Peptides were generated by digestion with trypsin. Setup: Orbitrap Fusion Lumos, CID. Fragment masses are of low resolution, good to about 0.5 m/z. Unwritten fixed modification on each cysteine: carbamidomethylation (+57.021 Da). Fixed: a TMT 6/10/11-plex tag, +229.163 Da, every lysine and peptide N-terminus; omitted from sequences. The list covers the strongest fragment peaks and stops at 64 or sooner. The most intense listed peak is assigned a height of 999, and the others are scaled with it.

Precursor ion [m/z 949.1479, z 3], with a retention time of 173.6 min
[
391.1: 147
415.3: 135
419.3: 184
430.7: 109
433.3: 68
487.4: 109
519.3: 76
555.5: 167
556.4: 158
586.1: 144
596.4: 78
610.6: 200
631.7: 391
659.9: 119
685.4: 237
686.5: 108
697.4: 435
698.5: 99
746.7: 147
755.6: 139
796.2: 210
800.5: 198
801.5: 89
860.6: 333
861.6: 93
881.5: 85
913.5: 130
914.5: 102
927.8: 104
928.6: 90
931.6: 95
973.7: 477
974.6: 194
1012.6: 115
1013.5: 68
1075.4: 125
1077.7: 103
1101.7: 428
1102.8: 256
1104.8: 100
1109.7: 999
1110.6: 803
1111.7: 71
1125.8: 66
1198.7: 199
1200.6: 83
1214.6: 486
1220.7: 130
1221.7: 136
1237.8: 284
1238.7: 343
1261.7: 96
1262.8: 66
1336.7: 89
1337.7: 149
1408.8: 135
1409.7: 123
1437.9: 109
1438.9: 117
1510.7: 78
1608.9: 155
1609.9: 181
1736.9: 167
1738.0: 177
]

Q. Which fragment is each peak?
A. 419.3: y3+; 556.4: y4+; 685.4: y5+; 800.5: y6+; 913.5: y7+; 1012.6: y8+; 1109.7: y9+; 555.5: y9++; 1237.8: y10+; 1336.7: y11+; 1437.9: y12+; 1075.4: y17++; 415.3: b2+; 697.4: b5+; 860.6: b6+; 973.7: b7+; 487.4: b7++; 1101.7: b8+; 1261.7: b9+; 1408.8: b10+; 755.6: b11++; 1608.9: b12+; 1736.9: b13+; 1220.7: y10-NH3+; 796.2: b12-H2O++; 686.5: y5+ iso1; 698.5: b5+ iso1; 801.5: y6+ iso1; 861.6: b6+ iso1; 974.6: b7+ iso1; 1013.5: y8+ iso1; 1102.8: b8+ iso1; 1110.6: y9+ iso1; 1409.7: b10+ iso1; 1438.9: y12+ iso1; 1609.9: b12+ iso1; 1738.0: b13+ iso1

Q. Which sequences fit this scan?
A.
  NAPGQYIQCFTVQPVLDEHPRF (secure)

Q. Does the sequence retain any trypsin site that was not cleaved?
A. 1 missed, following R21.

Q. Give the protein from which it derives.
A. Dedicator of cytokinesis protein 2 (DOCK2, Q92608), residues 1400 to 1421.

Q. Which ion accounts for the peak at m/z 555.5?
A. m/z 555.5: y9++, the last 9 residues (PVLDEHPRF), charge 2+.